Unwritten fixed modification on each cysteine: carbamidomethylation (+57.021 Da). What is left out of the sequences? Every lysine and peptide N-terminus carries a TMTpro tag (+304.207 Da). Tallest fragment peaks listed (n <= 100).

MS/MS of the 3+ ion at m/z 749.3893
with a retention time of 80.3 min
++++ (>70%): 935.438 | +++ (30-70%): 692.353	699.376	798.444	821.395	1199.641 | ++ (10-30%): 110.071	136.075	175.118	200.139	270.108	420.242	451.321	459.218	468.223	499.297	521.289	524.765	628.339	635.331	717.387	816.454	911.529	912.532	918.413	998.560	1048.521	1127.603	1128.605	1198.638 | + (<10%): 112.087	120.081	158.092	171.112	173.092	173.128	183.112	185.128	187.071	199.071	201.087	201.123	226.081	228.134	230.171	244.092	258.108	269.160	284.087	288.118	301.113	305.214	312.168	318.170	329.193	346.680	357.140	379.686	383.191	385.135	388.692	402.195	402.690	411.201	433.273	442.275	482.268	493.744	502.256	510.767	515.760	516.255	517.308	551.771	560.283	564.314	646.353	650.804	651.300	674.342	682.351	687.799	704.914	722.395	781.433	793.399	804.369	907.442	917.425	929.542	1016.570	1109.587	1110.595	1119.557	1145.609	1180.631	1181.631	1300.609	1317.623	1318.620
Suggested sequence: no confident match
Precursor neutral mass: 2245.146 Da

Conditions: This one is from Homo sapiens. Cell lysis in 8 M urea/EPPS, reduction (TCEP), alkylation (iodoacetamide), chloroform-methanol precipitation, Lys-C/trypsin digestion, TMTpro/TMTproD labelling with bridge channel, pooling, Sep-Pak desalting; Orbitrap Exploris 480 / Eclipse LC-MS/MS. The sample: material: cells. The enzyme used for digestion was trypsin. The experiment used HCD for fragmentation.